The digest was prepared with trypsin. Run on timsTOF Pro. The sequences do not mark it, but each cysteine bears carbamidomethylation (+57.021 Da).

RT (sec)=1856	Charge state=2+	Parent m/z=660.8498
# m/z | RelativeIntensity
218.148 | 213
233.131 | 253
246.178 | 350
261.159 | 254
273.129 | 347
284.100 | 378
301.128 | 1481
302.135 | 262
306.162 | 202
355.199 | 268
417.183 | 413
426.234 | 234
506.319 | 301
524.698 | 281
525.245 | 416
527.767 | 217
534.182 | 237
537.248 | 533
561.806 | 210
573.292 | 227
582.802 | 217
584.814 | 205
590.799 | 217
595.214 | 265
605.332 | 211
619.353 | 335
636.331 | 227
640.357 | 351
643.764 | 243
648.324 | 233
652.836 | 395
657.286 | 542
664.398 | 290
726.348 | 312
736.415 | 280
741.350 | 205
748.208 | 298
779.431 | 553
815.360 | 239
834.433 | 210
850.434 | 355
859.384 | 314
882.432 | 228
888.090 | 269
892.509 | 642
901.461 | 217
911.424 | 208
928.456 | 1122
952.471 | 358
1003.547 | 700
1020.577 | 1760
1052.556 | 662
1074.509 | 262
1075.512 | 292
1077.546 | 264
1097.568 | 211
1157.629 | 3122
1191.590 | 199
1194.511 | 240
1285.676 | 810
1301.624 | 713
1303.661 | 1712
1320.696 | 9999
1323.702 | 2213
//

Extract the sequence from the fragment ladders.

Neutral precursor mass: 1319.685 Da, from m/z 660.8498 at charge 2+.

We read the y series from the C-terminus, starting from water plus a proton (19.018):
y2 246.178: +227.160 = perhaps K + V (order unknown)
y? 664.398: +418.220 = a stretch that the mass alone does not identify
y? 779.431: +115.033 = a mass that would fit D
y? 892.509: +113.078 = L/I
y? 1020.577: +128.068 = Q
y? 1157.629: +137.052 = H
What is left from the last y ion to MH+: 163.06 = Y

b ladder (N-terminus first), start = proton (1.007):
b2 301.128: +300.121 = perhaps H + Y, or N + W (order unknown)
b? 657.286: +356.158 = a stretch that the mass alone does not identify
b? 815.360: +158.074 = perhaps A + S, or G + T (order unknown)
b? 928.456: +113.096 = L/I
b? 1075.512: +147.056 = F
Delta (MH+ - H2O - last b): 227.17 = perhaps K + V (order unknown)

These steps get as far as YHQL[115.033][158.074]LF[227.160], leaving the gaps open. L stands for leucine or isoleucine, which have the same mass.

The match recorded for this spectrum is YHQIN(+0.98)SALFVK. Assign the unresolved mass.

N(+0.98) accounts for the 115.033 gap (calc. 115.027).
SA accounts for the 158.074 gap (calc. 158.069).
VK accounts for the 227.160 gap (calc. 227.163).
Its calculated mass is 1319.687 Da, and the precursor gives 1319.685.

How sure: 99%
Identified fragments: 246.18 -> y2, 273.13 -> a2, 301.13 -> b2, 525.25 -> b4-NH3, 657.29 -> b5, 664.40 -> y6, 779.43 -> y7, 815.36 -> b7, 892.51 -> y8, 911.42 -> b8-NH3, 928.46 -> b8, 1003.55 -> y9-NH3, 1020.58 -> y9, 1075.51 -> b9, 1157.63 -> y10, 1320.70 -> prec